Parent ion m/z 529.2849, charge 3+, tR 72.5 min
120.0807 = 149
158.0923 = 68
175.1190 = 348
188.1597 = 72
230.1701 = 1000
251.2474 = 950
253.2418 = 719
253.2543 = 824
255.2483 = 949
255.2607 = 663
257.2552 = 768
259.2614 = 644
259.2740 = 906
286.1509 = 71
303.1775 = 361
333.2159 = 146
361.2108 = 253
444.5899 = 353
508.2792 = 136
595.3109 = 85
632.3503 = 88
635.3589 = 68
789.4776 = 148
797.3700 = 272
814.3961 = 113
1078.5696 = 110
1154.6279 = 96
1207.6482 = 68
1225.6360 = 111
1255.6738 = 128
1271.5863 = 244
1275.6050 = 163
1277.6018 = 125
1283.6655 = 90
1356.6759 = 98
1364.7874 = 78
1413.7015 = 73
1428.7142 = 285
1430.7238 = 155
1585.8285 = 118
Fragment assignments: {"y1 +R": 175.1190, "y2 +Q": 303.1775, "y4 +K(tmt)E": 789.4776, "y7 +SSD": 1078.5696, "y8 +F": 1225.6360, "b1 +(tmt)-M": 361.2108, "b2 +F": 508.2792, "b3 +S": 595.3109, "b5 +SD": 797.3700, "b6 +K(tmt)": 1154.6279, "b7 +E": 1283.6655, "y1-NH3": 158.0923, "y2-NH3": 286.1509, "a1": 333.2159, "a7": 1255.6738, "F immonium": 120.0807, "tag ion": 230.1701}
Proposed peptide: (tmt)-MFSSDK(tmt)EQR - 0.99
Elemental formula: C62[13C]8H114N16[15N]2O21S
Bonds covered: 7 of 8
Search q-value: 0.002
Neutral mass: 1584.833 Da
Cleavage: one end was not made by the enzyme
Order not shown by the fragments: S4-D5

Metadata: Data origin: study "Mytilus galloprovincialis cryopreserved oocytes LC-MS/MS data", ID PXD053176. Sample origin: Mytilus galloprovincialis. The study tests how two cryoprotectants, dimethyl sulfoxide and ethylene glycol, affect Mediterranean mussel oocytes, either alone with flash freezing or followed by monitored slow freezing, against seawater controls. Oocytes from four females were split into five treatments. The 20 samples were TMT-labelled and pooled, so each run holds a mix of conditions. Conditions of this sample: material: oocytes; multiplexed conditions: seawater control, DMSO 1.5 M, ethylene glycol 1.5 M, each cryoprotectant with flash freezing or monitored slow freezing; fraction: 5. The digestion used trypsin. The mass spectrometer was LTQ Orbitrap Elite.